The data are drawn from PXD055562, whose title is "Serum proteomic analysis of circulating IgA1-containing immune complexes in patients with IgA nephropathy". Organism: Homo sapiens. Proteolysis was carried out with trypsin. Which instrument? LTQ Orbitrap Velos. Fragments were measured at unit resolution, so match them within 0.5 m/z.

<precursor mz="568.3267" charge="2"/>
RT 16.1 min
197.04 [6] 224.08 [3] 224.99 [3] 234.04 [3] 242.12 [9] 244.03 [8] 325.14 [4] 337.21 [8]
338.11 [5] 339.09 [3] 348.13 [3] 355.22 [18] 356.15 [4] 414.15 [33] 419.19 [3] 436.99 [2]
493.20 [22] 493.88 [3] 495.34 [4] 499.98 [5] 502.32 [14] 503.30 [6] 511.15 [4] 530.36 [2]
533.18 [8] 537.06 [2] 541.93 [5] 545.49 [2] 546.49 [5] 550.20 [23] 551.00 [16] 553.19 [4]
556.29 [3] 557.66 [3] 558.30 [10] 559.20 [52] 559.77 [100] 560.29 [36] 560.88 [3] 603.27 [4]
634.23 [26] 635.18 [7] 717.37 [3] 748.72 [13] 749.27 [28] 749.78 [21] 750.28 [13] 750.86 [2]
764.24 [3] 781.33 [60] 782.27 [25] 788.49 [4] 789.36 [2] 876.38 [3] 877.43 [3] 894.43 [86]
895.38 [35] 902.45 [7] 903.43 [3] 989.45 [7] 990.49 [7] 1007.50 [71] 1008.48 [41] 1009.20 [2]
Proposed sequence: LQIFKNTGSK
Posterior probability: 98%
Mods: none; Chemical formula: C51H86N14O15; Calculated monoisotopic mass: 1134.6397 Da; Precursor error: -0.8 ppm; Backbone bonds with an ion: 5 of 9; Source protein: Sister chromatid cohesion protein PDS5 homolog B (PDS5B, Q9NTI5); Organism: Homo sapiens; Precursor neutral mass: 1134.639 Da
Ion assignments:
m/z 224.08: b2-H2O
m/z 224.99: b2-NH3
m/z 234.04: y2
m/z 242.12: b2
m/z 337.21: b3-H2O
m/z 355.22: b3
m/z 356.15: b3+i
m/z 502.32: b4
m/z 503.30: b4+i
m/z 559.20: p-H2O^2
m/z 634.23: y6
m/z 635.18: y6+i
m/z 781.33: y7
m/z 782.27: y7+i
m/z 876.38: y8-H2O
m/z 877.43: y8-NH3
m/z 894.43: y8
m/z 895.38: y8+i
m/z 902.45: b8
m/z 903.43: b8+i
m/z 989.45: b9